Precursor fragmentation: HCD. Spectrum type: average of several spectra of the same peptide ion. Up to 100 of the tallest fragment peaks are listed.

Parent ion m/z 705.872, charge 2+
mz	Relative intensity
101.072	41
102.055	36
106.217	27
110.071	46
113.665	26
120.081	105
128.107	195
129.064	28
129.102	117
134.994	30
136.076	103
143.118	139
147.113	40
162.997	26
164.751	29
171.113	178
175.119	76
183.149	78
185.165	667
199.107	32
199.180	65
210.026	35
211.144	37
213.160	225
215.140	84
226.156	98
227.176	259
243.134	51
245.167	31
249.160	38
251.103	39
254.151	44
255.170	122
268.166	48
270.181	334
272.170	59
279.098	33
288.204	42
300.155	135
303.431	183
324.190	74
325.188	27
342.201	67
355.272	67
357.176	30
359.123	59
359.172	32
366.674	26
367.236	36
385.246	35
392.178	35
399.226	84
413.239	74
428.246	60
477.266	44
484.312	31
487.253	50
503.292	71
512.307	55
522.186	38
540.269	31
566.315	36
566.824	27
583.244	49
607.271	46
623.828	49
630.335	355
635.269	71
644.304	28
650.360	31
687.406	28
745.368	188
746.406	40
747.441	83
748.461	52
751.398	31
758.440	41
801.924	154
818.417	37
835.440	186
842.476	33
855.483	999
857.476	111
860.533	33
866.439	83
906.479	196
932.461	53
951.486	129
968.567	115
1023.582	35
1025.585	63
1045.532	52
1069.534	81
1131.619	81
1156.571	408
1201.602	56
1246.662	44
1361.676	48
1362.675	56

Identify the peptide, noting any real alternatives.
(ac)-IVSYAQGFSQLR
Certainty: confident, 99%

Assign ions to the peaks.
y10 (1156.571) | a2 (227.176) | y8 (906.479) | a1 (128.107) | y7 (835.440) | b2 (255.170) | immonium F (120.081) | immonium Y (136.076) | y9 (1069.534) | y1 (175.119) | b3-18 (324.190) | y4 (503.292) | b3 (342.201) | b4-18 (487.253) | y2 (288.204) | immonium Q (101.072) | y7-17 (818.417) | y5 (650.360) | b3-18 iso1 (325.188)

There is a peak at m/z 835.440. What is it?
The identity of the m/z 835.440 peak is y7: the last 7 residues (QGFSQLR), charge 1+.